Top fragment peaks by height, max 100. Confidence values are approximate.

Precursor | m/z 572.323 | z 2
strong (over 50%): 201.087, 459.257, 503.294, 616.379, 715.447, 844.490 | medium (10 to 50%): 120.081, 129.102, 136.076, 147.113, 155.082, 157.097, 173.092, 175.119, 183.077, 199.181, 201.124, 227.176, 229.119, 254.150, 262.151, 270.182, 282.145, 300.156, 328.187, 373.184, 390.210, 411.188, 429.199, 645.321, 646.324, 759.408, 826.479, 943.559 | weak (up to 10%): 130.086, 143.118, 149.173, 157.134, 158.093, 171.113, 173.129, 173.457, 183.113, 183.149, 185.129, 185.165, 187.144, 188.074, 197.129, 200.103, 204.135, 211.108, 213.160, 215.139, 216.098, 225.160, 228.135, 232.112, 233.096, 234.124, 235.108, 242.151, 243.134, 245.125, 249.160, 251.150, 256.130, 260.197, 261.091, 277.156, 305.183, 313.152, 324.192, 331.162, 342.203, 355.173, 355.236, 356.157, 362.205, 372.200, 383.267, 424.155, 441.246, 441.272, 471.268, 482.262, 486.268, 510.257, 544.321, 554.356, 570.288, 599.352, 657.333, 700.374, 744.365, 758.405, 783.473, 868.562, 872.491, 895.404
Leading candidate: EAVEVLLQSR - confident
Calculated mass: 1142.6295 Da
Share of listed intensity explained: 62%
Cleavages seen: 8 of 9
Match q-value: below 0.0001
Organism: Fusobacterium nucleatum
Observed mass: 1142.631 Da
Marked peaks:
int AV-CO	143.118
y1-NH3	158.093
int AV	171.113
a2	173.092
y1	175.119
b2-H2O	183.077
int VL-CO	185.165
int LL-CO	199.181
b2	201.087
int VE-CO	201.124
int VE-H2O	211.108
int VL	213.160
int QS	216.098
int LL	227.176
int VE	229.119
int LQ	242.151
y2-NH3	245.125
y2	262.151
b3-H2O	282.145
b3	300.156
int EVL-H2O	324.192
int VEV	328.187
int EVL	342.203
int LLQ	355.236
y3-H2O	372.200
y3-NH3	373.184
y3	390.210
b4-H2O	411.188
b4	429.199
int VEVL	441.272
y4-NH3	486.268
y4	503.294
b5-H2O	510.257
y5-NH3	599.352
y5	616.379
y6	715.447
y7-H2O	826.479
y7	844.490
y8	943.559
Likely also present: GVLLLGEPGTGK/2 at m/z 570.83, with y1 147.113, b2 157.097, y2 204.135, b3 270.182, y3 305.183, y4 362.205, b4 383.267, y5 459.257, y7 645.321, y8 758.405

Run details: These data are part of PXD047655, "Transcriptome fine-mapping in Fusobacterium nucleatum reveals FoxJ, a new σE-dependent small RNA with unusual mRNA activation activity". Species sampled: Fusobacterium nucleatum subsp. nucleatum ATCC 23726. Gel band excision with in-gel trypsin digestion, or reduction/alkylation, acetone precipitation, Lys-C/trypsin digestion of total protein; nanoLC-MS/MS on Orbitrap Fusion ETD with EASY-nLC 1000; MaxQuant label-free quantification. Conditions of this sample: strain: ATCC 23726; material: cells; genome: NZ_CP028109.1. The peptides come from proteins digested with trypsin. Instrument: Orbitrap Fusion (fragmentation by HCD).